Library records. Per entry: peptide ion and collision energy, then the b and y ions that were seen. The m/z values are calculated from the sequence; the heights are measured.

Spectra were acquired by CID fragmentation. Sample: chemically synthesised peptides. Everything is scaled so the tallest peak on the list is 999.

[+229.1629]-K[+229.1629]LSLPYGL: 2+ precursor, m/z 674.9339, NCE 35
352.187 60 y3
449.239 440 y4
450.818 649 b4(2+)
499.344 290 b5(2+)
562.324 80 y5
580.876 999 b6(2+)
587.428 170 b1
609.387 949 b7(2+)
700.512 80 b2
787.544 280 b3
900.628 919 b4

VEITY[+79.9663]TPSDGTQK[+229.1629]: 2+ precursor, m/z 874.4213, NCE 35
342.202 50 b3
376.276 170 y1
443.250 50 b4
481.261 20 y7(2+)
504.334 60 y2
605.382 40 y3
653.300 30 y9(2+)
662.403 190 y4
686.280 260 b5
703.824 100 y10(2+)
760.366 430 y11(2+)
777.430 110 y5
787.327 350 b6
824.887 90 y12(2+)
864.462 40 y6
884.380 20 b7
961.515 999 y7
971.412 30 b8
1062.563 649 y8
1086.439 90 b9
1143.461 30 b10
1244.508 40 b11
1305.593 100 y9
1372.567 60 b12
1406.640 80 y10
1519.724 10 y11

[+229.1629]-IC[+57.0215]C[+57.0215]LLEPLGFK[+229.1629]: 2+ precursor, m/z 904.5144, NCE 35
343.254 60 b1
376.276 110 y1
503.285 60 b2
523.344 60 y2
580.366 200 y3
663.316 130 b3
693.450 40 y4
776.400 240 b4
790.502 999 y5
889.484 230 b5
919.545 120 y6
1018.526 829 b6
1032.629 160 y7
1115.579 40 b7
1145.713 70 y8
1228.663 90 b8
1285.685 50 b9
1305.744 50 y9
1432.753 60 b10
1465.774 130 y10

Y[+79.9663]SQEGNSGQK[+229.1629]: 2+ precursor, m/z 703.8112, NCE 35
331.069 220 b2
376.276 799 y1
410.230 10 y6(2+)
459.128 330 b3
474.751 20 y7(2+)
504.334 210 y2
538.780 500 y8(2+)
561.356 649 y3
582.296 90 y9(2+)
588.170 629 b4
645.192 150 b5
648.388 749 y4
759.234 320 b6
762.431 250 y5
819.452 999 y6
846.267 200 b7
903.288 60 b8
948.495 569 y7
1031.347 290 b9
1076.553 10 y8

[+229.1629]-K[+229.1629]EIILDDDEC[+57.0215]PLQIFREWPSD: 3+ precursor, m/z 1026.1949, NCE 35
318.130 50 y3
358.739 30 b2(2+)
415.281 40 b3(2+)
471.823 40 b4(2+)
504.209 20 y4
528.365 40 b5(2+)
585.879 140 b6(2+)
587.428 20 b1
643.392 140 b7(2+)
645.828 30 y10(2+)
694.354 10 y11(2+)
700.906 180 b8(2+)
716.471 30 b2
765.427 110 b9(2+)
774.369 20 y12(2+)
789.353 100 y6
829.555 30 b3
838.891 10 y13(2+)
845.442 230 b10(2+)
893.969 80 b11(2+)
936.421 160 y7
942.639 40 b4
950.511 130 b12(2+)
1011.431 10 y16(2+)
1014.540 50 b13(2+)
1049.505 120 y8
1055.723 20 b5
1071.082 90 b14(2+)
1144.616 80 b15(2+)
1170.750 40 b6
1177.564 50 y9
1222.667 90 b16(2+)
1285.777 40 b7
1287.188 330 b17(2+)
1290.648 10 y10
1380.228 999 b18(2+)
1387.700 130 y11
1400.804 40 b8
1529.846 50 b9
1547.731 20 y12
1676.774 20 y13
1689.877 30 b10
1791.801 20 y14
1906.828 20 y15

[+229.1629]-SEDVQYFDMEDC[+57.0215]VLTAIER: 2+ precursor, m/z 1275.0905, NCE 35
417.246 24 y3
446.245 59 b2
488.283 59 y4
561.272 717 b3
589.330 71 y5
603.295 24 y10(2+)
660.340 282 b4
668.815 24 y11(2+)
702.414 106 y6
788.399 317 b5
799.863 12 y13(2+)
801.483 106 y7
881.395 59 y14(2+)
945.424 71 y15(2+)
951.462 364 b6
961.514 787 y8
994.958 106 y16(2+)
1076.541 247 y9
1098.531 270 b7
1205.583 282 y10
1213.557 999 b8
1336.624 835 y11
1344.598 94 b9
1451.651 294 y12
1473.641 141 b10
1588.667 470 b11
1598.719 247 y13
1748.698 12 b12
1761.782 247 y14
1847.766 35 b13
1889.841 94 y15
1960.851 106 b14
1988.909 282 y16

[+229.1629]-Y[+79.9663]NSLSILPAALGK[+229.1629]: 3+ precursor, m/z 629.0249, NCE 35
344.731 30 y5(2+)
376.276 418 y1
393.258 224 y6(2+)
433.297 999 y2
449.800 89 y7(2+)
473.200 89 b1
506.342 30 y8(2+)
546.381 224 y3
549.858 75 y9(2+)
587.243 134 b2
606.400 194 y10(2+)
617.418 537 y4
649.916 15 y11(2+)
674.275 15 b3
688.456 30 y5
706.937 30 y12(2+)
785.508 224 y6
787.359 60 b4
874.391 15 b5
898.592 15 y7
987.475 75 b6
1100.559 298 b7

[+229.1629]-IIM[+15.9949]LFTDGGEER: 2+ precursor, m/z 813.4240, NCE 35
304.162 180 y2
343.254 140 b1
455.699 10 y8(2+)
456.338 130 b2
490.226 10 y4
512.241 10 y9(2+)
547.247 999 y5
603.374 60 b3
662.274 40 y6
716.458 60 b4
763.322 90 y7
863.526 70 b5
910.390 100 y8
964.574 60 b6
1023.474 80 y9
1079.601 669 b7
1136.622 20 b8
1170.510 70 y10
1193.644 10 b9
1283.594 130 y11
1322.686 150 b10
1451.729 60 b11

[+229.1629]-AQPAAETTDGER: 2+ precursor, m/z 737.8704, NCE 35
301.207 210 b1
361.183 679 y3
404.178 10 y7(2+)
429.266 430 b2
476.210 20 y4
523.741 20 y10(2+)
526.319 10 b3
577.258 30 y5
587.770 40 y11(2+)
597.356 100 b4
668.393 110 b5
678.305 250 y6
797.435 280 b6
807.348 30 y7
878.385 60 y8
898.483 50 b7
949.422 40 y9
999.531 60 b8
1046.475 699 y10
1114.558 999 b9
1171.579 30 b10
1174.533 130 y11
1300.622 230 b11

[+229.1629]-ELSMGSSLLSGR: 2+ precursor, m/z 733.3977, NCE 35
232.140 17 y2
319.172 83 y3
359.213 816 b1
360.206 83 y7(2+)
432.257 100 y4
472.297 450 b2
545.341 100 y5
559.329 500 b3
632.373 133 y6
690.369 300 b4
747.391 183 b5
776.426 549 y8
834.423 183 b6
907.467 400 y9
921.455 366 b7
994.499 999 y10
1034.539 433 b8
1107.583 916 y11
1147.623 400 b9
1234.655 133 b10
1291.677 133 b11

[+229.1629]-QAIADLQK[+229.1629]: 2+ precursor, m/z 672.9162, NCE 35
358.229 300 b1
376.276 200 y1
429.266 300 b2
504.334 130 y2
542.350 350 b3
613.387 170 b4
617.418 999 y3
728.414 909 b5
732.445 170 y4
803.482 380 y5
841.498 110 b6
916.567 200 y6
969.557 110 b7
987.604 320 y7